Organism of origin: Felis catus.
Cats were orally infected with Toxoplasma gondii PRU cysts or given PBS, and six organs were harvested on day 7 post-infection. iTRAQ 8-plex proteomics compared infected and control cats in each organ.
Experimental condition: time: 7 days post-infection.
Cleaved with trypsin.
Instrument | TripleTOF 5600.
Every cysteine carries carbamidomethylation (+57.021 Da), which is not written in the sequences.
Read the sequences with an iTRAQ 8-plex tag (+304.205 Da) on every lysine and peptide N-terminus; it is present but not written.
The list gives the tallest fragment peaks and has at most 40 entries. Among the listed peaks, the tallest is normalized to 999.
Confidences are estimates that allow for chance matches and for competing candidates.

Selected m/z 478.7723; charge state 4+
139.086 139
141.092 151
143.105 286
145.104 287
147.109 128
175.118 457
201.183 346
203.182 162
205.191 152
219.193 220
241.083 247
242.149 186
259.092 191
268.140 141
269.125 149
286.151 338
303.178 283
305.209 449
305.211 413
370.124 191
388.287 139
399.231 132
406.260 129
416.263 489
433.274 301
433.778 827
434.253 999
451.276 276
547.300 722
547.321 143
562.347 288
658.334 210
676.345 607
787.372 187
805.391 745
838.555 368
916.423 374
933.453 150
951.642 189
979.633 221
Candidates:
* EKLQEEMLQR | near certain, 99%
Modified residues: only the fixed ones
Monoisotopic mass: 1911.0709 Da
Matched intensity: 68%
Backbone bonds with an ion: 9 of 9
Protein: Vimentin (VIM, A0ABI7YXG4)
Residues: 187-196
Species: Felis catus
Measured neutral mass: 1911.060 Da
Peak identities:
  175.118 y1
  241.083 EE-H2O internal
  242.149 LQ internal
  259.092 EE internal
  286.151 y2-NH3
  303.178 y2
  305.211 tag ion
  399.231 y3-NH3
  406.260 a1
  416.263 y3
  433.778 b2 2+
  434.253 b1
  547.300 y4
  658.334 y5-H2O
  676.345 y5
  787.372 y6-H2O
  805.391 y6
  838.555 a2
  916.423 y7-NH3
  933.453 y7
  951.642 a3
  979.633 b3